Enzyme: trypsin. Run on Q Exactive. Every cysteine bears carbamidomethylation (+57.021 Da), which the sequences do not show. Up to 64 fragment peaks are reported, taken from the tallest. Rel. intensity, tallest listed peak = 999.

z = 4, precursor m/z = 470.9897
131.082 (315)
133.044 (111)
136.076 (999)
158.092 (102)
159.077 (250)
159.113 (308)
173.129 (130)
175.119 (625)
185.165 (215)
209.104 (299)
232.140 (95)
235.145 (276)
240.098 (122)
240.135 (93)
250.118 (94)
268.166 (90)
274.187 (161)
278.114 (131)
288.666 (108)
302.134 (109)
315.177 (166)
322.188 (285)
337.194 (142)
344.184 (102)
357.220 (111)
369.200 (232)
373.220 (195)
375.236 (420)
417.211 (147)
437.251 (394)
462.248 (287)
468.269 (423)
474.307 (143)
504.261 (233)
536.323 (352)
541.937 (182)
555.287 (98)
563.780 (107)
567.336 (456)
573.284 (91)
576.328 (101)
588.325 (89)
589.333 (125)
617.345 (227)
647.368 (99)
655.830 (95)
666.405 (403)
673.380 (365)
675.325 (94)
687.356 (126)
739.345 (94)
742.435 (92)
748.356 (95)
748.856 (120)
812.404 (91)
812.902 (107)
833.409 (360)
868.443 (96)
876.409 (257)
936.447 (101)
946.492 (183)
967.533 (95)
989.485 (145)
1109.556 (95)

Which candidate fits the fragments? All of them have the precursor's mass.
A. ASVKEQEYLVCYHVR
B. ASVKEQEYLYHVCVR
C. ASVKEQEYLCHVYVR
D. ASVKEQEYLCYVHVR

C = ASVKEQEYLCHVYVR. Matched ions (b and y): 11 for A, 11 for B, 15 for C and 13 for D.

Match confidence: 99%
Peak annotations: 131.082 is a2, 133.044 is immonium C(cam), 136.076 is immonium Y, 158.092 is y1-17, 159.077 is b2, 175.119 is y1, 240.135 is b3-18, 274.187 is y2, 337.194 is y5^2+, 417.211 is y6^2+, 437.251 is y3, 536.323 is y4, 541.937 is y12^3+, 555.287 is y8^2+, 673.380 is y5, 675.325 is y10-17^2+, 739.345 is y11-18^2+, 748.356 is y11^2+, 748.856 is y11^2+ isotope, 812.404 is y12^2+, 812.902 is y12^2+ isotope, 833.409 is y6, 946.492 is y7, 1109.556 is y8